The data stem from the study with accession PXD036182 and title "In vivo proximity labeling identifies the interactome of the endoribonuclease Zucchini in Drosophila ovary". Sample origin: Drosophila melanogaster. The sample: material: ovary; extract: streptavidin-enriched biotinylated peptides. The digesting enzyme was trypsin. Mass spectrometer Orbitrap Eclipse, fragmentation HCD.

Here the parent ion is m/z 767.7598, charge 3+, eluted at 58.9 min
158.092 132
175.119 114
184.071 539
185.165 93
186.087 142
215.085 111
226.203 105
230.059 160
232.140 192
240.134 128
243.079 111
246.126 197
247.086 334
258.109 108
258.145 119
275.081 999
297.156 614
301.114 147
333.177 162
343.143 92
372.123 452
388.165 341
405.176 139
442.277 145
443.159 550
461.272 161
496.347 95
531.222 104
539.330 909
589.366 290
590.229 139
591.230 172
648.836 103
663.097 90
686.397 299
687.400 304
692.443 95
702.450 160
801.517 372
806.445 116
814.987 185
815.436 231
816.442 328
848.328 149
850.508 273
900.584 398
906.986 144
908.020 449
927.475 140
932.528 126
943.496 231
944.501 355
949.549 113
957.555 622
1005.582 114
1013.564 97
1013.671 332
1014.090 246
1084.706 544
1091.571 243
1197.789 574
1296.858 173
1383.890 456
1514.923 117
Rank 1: [Carbamidomethyl]-GC[Carbamidomethyl]IVDANMSVLALVVLKKGEK
ID confidence: favoured
Observed mass: 2300.258 Da
Peak annotations:
ion	m/z
internal AN-CO	158.092
internal AN	186.087
a2	247.086
y2-H2O	258.145
b2	275.081
internal DAN	301.114
y3	333.177
b3	388.165
y8-NH3++	442.277
y4	461.272
y5	589.366
y13++	692.443
y6	702.450
y7	801.517
y15++	814.987
y16++	850.508
y8	900.584
y17++	908.020
y18++	957.555
y19-NH3++	1005.582
b19++	1013.564
y9	1013.671
y19++	1014.090
y10	1084.706
y11	1197.789
y12	1296.858
y13	1383.890
y14	1514.923